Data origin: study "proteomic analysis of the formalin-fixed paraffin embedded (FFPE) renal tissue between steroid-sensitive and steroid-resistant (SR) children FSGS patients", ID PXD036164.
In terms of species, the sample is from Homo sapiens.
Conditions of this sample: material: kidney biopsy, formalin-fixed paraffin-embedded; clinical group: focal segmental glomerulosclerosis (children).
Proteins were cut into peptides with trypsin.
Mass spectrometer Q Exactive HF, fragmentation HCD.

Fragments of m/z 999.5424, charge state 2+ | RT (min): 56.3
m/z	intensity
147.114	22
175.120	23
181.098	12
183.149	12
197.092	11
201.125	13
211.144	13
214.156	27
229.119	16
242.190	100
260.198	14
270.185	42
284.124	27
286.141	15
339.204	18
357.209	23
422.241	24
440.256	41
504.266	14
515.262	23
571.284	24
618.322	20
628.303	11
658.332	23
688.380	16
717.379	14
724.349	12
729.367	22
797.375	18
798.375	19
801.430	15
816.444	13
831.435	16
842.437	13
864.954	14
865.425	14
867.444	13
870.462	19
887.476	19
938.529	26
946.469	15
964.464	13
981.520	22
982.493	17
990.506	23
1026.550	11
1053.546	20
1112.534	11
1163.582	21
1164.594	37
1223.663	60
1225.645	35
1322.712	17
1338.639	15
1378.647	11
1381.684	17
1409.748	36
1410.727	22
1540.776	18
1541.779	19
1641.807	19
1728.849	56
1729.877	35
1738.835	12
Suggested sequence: [Carbamidomethyl]-VISTMSVGIDHLALDEIK (70%)
What each peak is: 147.114 y1, 260.198 y2, 504.266 y4, 688.380 y6, 938.529 y8, 1053.546 y9, 1223.663 y11, 1322.712 y12, 1409.748 y13, 1540.776 y14, 1728.849 y16, 864.954 y16++, 270.185 b2, 357.209 b3, 1381.684 b13, 1738.835 b16, 339.204 b3-H2O, 440.256 b4-H2O, 571.284 b5-H2O, 658.332 b6-H2O, 242.190 a2, 990.506 parent-H2O++, 1541.779 y14 iso1